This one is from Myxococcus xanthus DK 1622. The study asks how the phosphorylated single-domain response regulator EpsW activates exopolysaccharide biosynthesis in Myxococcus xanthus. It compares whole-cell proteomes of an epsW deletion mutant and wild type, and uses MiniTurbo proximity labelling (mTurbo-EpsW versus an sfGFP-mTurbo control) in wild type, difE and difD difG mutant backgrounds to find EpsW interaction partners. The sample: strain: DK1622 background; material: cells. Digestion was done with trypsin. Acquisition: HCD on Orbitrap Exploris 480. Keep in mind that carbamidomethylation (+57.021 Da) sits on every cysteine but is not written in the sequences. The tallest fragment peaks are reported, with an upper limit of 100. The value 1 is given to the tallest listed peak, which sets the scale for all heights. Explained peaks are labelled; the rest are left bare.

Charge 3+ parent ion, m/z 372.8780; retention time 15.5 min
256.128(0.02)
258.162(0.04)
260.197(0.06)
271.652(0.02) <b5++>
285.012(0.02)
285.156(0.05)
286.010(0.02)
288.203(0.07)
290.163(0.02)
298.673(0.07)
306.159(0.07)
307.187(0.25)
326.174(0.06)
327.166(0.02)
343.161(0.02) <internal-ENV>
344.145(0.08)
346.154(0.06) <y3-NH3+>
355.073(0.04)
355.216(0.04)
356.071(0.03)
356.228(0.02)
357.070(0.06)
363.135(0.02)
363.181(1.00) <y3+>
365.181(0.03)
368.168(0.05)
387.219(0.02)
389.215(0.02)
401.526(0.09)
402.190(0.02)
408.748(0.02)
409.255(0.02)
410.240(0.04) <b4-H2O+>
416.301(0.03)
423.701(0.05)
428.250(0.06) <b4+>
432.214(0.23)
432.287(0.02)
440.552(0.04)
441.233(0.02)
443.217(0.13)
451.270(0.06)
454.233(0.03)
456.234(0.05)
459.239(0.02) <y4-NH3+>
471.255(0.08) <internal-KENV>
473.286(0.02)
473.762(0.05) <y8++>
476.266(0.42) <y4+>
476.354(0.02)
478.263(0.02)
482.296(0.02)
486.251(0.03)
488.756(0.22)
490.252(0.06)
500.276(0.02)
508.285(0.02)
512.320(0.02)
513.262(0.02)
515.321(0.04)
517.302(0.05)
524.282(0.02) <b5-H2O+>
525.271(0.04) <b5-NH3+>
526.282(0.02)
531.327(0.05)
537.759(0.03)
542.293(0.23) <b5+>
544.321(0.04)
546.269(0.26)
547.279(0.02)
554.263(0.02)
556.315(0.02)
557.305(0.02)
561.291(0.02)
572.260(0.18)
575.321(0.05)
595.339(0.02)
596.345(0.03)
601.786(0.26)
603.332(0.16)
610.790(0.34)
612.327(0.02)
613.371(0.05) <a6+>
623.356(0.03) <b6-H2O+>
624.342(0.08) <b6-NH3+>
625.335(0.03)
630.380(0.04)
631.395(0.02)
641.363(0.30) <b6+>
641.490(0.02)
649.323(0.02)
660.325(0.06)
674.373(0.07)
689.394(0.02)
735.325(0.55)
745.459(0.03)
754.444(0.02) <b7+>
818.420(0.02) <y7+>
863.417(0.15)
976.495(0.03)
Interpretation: GLKENVIMGR
How sure: secure
Close rivals: n/a
PTMs: none
Molecular formula: C47H85N15O14S
Precursor error: +0.1 ppm
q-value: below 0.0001
Taxon: Myxococcus xanthus
Precursor neutral mass: 1115.612 Da
Another precursor seems to contribute: VKGAPDTATLDKLR (4+), giving 288.203: y2+, 356.228: b4+, 416.301: y3+, 531.327: y4+, 745.459: y6+